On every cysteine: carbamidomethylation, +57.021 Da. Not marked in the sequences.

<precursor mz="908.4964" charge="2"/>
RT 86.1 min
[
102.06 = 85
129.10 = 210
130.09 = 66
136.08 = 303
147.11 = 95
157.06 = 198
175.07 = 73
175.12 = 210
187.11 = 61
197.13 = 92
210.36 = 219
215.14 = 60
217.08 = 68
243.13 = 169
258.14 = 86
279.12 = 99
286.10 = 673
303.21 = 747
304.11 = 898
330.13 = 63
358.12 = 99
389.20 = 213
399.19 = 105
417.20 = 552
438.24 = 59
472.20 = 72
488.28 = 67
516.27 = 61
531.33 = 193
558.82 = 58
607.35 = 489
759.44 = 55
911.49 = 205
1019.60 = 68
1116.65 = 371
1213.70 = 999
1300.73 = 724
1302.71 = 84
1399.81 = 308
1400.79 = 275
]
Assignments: 1213.70 [y10], 304.11 [b3], 303.21 [y2], 1300.73 [y11], 286.10 [b3-H2O], 417.20 [b4], 607.35 [y10²⁺], 1116.65 [y9], 1399.81 [y12], 389.20 [a4], 175.12 [y1], 157.06 [b2-H2O], 531.33 [y4], 243.13 [int(EI)], 399.19 [b4-H2O], 102.06 [imm. E], 175.07 [b2], 217.08 [int(SE)], 1019.60 [y8], 488.28 [a5], 516.27 [b5], 187.11 [int(VS)], 215.14 [int(EI-CO)], 558.82 [y9²⁺], 759.44 [y6]
Possible sequences:
#1 SSEIVSPPFILDIDKR 99%
Chemical formula: C82H134N20O26; Share of listed intensity explained: 79%; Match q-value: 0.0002; Protein: Stage 0 sporulation protein A homolog (CD630_17820, Q186Z2)

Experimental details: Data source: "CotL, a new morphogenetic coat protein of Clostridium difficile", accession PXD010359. The biological source of the sample is Clostridioides difficile 630. The sample: strain: 630; material: spores; extract: total spore proteins, urea 8 M. Proteolysis was carried out with trypsin. How were the spectra acquired? On Q Exactive HF, using HCD.